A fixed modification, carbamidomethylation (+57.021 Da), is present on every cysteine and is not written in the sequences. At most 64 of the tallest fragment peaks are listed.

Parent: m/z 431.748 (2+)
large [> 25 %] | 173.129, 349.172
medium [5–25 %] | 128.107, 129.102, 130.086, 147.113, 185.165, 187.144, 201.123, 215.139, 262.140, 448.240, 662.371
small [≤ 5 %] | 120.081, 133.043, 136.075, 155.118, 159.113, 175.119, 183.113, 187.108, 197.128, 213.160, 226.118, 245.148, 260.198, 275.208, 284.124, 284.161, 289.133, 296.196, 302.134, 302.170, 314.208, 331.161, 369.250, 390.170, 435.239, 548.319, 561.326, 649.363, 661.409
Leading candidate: TVTIVSDK
Assignment confidence: confident, 99%
Modified residues: none; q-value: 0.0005; Protein's organism: Treponema denticola; Measured neutral mass: 861.481 Da; Residues the ladder does not order: T1-V2
Interpreted peaks: y1 at 147.113, y2 at 262.140, y3 at 349.172, y4 at 448.240, y5 at 561.326, y6 at 662.371, b2 at 201.123, b3 at 302.170, y1-H2O at 129.102, y1-NH3 at 130.086, y3-H2O at 331.161, b2-H2O at 183.113, b3-H2O at 284.161, a2 at 173.129, int VS-CO at 159.113, int IV-CO at 185.165, int VS at 187.108, int TI-CO at 187.144, int TI-H2O at 197.128, int IV at 213.160, int TI at 215.139, int VSD-H2O at 284.124, int VTI-H2O at 296.196, int VSD at 302.134, int VTI at 314.208

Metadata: Derived from Treponema denticola ATCC 35405. Sample details: strain: ATCC 35405. Digestion protease: trypsin. Which instrument? Q Exactive.